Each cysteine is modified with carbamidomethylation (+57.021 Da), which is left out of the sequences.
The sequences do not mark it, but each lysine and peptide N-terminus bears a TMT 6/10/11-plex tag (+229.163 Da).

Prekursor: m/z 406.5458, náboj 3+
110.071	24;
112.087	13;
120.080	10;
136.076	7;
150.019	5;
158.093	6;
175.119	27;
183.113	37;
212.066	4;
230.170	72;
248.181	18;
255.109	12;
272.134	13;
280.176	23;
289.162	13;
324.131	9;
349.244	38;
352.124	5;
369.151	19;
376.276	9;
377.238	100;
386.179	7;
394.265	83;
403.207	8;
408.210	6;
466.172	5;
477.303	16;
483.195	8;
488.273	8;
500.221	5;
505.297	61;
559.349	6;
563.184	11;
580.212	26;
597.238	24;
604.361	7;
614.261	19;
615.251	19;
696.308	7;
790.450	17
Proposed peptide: FQVD(-18.01)NNNR
How sure: high
Mods: dehydration on D4; Error: +0.3 ppm; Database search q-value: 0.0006
Matched peaks:
110.071	24 ?;
112.087	13 immonium R-17;
120.080	10 immonium F;
136.076	7 ?;
150.019	5 ?;
158.093	6 y1-17;
175.119	27 y1;
183.113	37 ?;
212.066	4 int(D(-18.01)N);
230.170	72 intact tag;
248.181	18 ?;
255.109	12 ?;
272.134	13 y2-17;
280.176	23 ?;
289.162	13 y2;
324.131	9 ?;
349.244	38 a1;
352.124	5 ?;
369.151	19 ?;
376.276	9 ?;
377.238	100 b1;
386.179	7 y3-17;
394.265	83 ?;
403.207	8 y3;
408.210	6 ?;
466.172	5 ?;
477.303	16 a2;
483.195	8 ?;
488.273	8 b2-17;
500.221	5 y4-17;
505.297	61 b2;
559.349	6 ?;
563.184	11 ?;
580.212	26 ?;
597.238	24 y5-17;
604.361	7 b3;
614.261	19 y5;
615.251	19 ?;
696.308	7 y6-17;
790.450	17 ?

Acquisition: Organism of origin: Homo sapiens. Sample conditions: material: vitreous humor. For digestion, trypsin was used. MS/MS on Orbitrap Exploris 480, fragmentation by HCD.